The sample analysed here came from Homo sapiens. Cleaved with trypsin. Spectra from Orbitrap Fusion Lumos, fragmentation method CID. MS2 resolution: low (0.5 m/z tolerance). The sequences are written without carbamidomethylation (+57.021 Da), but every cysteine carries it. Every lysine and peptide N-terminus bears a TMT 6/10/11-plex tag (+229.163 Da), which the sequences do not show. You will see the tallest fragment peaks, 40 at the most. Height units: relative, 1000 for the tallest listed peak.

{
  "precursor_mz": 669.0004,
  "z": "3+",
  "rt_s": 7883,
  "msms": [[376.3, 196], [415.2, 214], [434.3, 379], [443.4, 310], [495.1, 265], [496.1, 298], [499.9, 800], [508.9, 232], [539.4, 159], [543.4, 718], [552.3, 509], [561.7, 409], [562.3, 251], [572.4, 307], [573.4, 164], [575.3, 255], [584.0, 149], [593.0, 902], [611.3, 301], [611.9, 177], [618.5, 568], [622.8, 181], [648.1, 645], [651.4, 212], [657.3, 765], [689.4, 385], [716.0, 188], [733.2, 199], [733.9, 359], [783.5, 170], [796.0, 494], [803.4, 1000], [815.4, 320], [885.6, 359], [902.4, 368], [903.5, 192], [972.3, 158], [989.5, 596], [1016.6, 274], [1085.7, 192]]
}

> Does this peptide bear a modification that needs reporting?
No modification to report.

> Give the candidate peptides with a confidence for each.
GIAFPTSISVNNCVCH
Confidence: very strong, 99%
Other contenders: none close

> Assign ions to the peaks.
415.2 = y3, 575.3 = y4, 689.4 = y5, 803.4 = y6, 902.4 = y7, 989.5 = y8, 495.1 = y8++, 618.5 = b4, 1016.6 = b8, 508.9 = b8++, 716.0 = b12++, 796.0 = b13++, 885.6 = b7-H2O, 499.9 = b8-H2O++, 1085.7 = b9-H2O, 593.0 = b10-H2O++, 443.4 = a3

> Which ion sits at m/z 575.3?
m/z 575.3 is assigned as y4, that is, the last 4 residues (CVCH), charge 1+.

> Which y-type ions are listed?
y3, y4, y5, y6, y7 and y8.